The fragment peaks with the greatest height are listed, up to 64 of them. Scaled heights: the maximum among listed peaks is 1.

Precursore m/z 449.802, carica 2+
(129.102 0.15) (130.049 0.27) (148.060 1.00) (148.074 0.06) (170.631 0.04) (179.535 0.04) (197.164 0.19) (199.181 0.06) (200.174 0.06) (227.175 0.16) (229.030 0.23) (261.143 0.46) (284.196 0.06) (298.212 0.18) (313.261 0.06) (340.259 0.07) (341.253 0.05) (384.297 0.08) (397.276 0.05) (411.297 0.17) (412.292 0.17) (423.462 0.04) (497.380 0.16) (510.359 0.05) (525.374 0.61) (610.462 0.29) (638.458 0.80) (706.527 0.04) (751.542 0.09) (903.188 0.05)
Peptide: KVALLLLE
Conf.: 0.90
Next best: KIALVILE - 0.05
The evidence is split between these peptides.
Modified residues: none
Chemical formula: C43H79N9O11
Explained intensity: 83%
Bonds covered: 4 of 7
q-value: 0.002
Observed mass: 897.589 Da
Order not fixed by the main ion series: K1-L4
Fragment matches, taking the likeliest candidate:
- 148.060: y1
- 638.458: b6
- 525.374: b5
- 261.143: y2
- 610.462: a6
- 130.049: y1-H2O
- 298.212: int(ALL)
- 411.297: int(ALLL)
- 412.292: b4
- 497.380: a5
- 227.175: int(LL)
- 751.542: b7
- 384.297: a4
- 340.259: int(LLL)
- 284.196: int(VAL)
- 200.174: a2
- 199.181: int(LL-CO)
- 397.276: int(VALL)

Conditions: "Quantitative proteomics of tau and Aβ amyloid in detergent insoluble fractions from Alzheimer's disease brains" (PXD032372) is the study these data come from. Sample source (organism): Homo sapiens. Sample details: material: frontal cortex; clinical group: Alzheimer's disease. The digesting enzyme was Lys-N. The instrument was Orbitrap Eclipse, and the fragmentation method was HCD.